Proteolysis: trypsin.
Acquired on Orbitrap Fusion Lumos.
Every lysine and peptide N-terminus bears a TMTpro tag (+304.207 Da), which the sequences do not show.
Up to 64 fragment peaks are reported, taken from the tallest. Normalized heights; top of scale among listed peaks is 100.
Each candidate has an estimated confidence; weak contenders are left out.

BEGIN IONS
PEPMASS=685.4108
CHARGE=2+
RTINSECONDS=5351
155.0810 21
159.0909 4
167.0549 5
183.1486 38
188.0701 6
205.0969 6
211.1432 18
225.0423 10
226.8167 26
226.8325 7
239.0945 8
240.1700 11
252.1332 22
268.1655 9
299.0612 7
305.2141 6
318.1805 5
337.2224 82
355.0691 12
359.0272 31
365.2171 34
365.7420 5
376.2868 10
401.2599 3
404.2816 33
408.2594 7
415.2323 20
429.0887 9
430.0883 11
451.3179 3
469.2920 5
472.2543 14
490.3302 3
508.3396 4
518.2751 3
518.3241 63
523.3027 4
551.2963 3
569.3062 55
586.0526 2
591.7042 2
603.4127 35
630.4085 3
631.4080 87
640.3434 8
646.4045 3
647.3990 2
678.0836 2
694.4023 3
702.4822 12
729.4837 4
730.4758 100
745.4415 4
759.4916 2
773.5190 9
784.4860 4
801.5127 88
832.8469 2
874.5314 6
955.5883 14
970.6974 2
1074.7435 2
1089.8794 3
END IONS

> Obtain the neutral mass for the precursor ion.
Taking the proton mass 1.00728 off the m/z and then multiplying by 2 gives 1368.807 Da.

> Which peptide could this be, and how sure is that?
VNIVAPGPIW (prob. 0.99)

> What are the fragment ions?
730.4758 [b4]; 801.5127 [b5]; 631.4080 [b3]; 518.3241 [b2]; 569.3062 [y5]; 183.1486 [PI-CO internal]; 603.4127 [a3]; 365.2171 [PGPI internal]; 404.2816 [b1]; 252.1332 [PGP internal]; 155.0810 [PG internal]; 415.2323 [y3]; 211.1432 [PI internal]; 955.5883 [b7]; 472.2543 [y4]; 702.4822 [a4]; 376.2868 [a1]; 268.1655 [VAP internal]; 773.5190 [a5]; 640.3434 [y6]; 205.0969 [y1]; 305.2141 [cleaved tag]; 318.1805 [y2]; 784.4860 [b5-NH3]; 159.0909 [imm W]; 490.3302 [a2]

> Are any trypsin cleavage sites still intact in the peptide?
No, none.

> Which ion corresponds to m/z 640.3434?
You are looking at y6 at m/z 640.3434, which corresponds to the last 6 residues (APGPIW), charge 1+.